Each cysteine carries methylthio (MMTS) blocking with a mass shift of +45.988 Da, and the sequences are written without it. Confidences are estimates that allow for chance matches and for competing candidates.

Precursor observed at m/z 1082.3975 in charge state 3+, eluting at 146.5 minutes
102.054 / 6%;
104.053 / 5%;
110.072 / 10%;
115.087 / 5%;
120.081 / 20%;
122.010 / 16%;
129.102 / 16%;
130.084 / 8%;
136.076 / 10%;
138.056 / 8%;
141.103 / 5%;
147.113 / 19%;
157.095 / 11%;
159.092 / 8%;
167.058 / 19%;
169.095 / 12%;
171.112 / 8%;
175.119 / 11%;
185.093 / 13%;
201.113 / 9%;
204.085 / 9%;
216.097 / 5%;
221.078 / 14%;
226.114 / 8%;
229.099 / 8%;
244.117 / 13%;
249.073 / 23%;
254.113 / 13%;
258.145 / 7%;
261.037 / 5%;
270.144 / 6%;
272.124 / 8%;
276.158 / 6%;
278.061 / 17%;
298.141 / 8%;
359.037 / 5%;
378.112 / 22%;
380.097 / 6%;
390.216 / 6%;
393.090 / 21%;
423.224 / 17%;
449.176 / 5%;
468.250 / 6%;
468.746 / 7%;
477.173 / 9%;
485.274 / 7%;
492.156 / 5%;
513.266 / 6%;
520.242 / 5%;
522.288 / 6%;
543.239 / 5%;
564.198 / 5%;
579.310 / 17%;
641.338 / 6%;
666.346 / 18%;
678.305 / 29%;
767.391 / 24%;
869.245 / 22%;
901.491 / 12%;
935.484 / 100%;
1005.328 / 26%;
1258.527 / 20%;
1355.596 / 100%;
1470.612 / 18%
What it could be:
1. VCEVDDNNSPMCVCQDPSSCPATSGVFEK, fairly high
Theoretical neutral mass: 3244.1788 Da | Bond coverage: 13 of 28 | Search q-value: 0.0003 | Precursor neutral mass: 3244.171 Da
Peak annotations: y(1) 147.113 | y(2) 276.158 | y(3) 423.224 | y(4) 522.288 | y(5) 579.310 | y(6) 666.346 | y(7) 767.391 | y(9) 935.484 | y(9) 2+ 468.250 | y(12) 1258.527 | y(13) 1355.596 | y(13) 2+ 678.305 | y(14) 1470.612 | b(2) 249.073 | b(3) 378.112 | y(1)-H2O 129.102 | y(2)-H2O 258.145 | b(9)-NH3 1005.328 | a(2) 221.078 | int(SP) 185.093 | int(PM) 229.099 | int(PSS-H2O) 254.113 | int(PAT) 270.144 | int(PSS) 272.124 | int(CQ) 278.061 | int(CQD) 393.090 | int(VCQD) 492.156 | int(PATSGV) 513.266 | E immonium 102.054 | M immonium 104.053 | F immonium 120.081

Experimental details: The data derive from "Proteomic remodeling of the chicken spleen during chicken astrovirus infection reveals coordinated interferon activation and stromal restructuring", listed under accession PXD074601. Sampled organism(s): Gallus gallus. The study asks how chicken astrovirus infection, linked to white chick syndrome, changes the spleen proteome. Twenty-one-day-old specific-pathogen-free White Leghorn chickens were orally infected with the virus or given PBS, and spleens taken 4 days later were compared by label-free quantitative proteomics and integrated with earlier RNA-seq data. Sample details: strain: specific-pathogen-free White Leghorn; material: spleen; time: 4 days post-infection. Protease: trypsin. These spectra were measured on Q Exactive.